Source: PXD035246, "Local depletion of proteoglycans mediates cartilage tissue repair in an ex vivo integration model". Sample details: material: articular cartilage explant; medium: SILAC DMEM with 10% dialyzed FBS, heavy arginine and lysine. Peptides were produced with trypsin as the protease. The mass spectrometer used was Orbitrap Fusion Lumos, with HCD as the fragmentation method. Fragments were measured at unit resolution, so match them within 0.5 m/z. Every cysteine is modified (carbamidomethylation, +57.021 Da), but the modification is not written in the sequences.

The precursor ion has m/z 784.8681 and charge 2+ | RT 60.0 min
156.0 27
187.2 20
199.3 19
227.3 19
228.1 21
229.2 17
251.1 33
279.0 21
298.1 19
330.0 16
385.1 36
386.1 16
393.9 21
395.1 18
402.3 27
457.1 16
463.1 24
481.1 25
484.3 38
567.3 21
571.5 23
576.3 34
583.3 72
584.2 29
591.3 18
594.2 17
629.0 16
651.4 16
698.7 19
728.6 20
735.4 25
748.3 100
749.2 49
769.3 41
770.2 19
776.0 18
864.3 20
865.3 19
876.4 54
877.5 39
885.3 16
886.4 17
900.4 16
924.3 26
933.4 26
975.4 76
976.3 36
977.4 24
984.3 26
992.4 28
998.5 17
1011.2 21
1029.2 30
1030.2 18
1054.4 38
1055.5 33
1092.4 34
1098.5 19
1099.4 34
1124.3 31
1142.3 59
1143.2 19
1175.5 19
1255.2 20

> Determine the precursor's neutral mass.
Evaluating 2 × (m/z − 1.00728) gives 1567.722 Da.

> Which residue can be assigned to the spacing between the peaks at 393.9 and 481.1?
A gap of 87.2 fits serine (S), residue mass 87.0.

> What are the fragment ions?
651.4 → y5+
748.3 → y6+ +P
876.4 → y7+ +Q
1175.5 → y10+ +SLV
279.0 → b2+ +DY
393.9 → b3+ +D
481.1 → b4+ +S
463.1 → b4-H2O+
900.4 → b8-H2O+
251.1 → a2+
576.3 → b5-H2O+ or y4-H2O+
594.2 → b5+ or y4+
975.4 → y8+ or b9+
776.0 → precursor-H2O++
749.2 → y6+ isotope

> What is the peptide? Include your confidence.
DYDSLVQPGFFDR(+10)
Chance of being right: 99%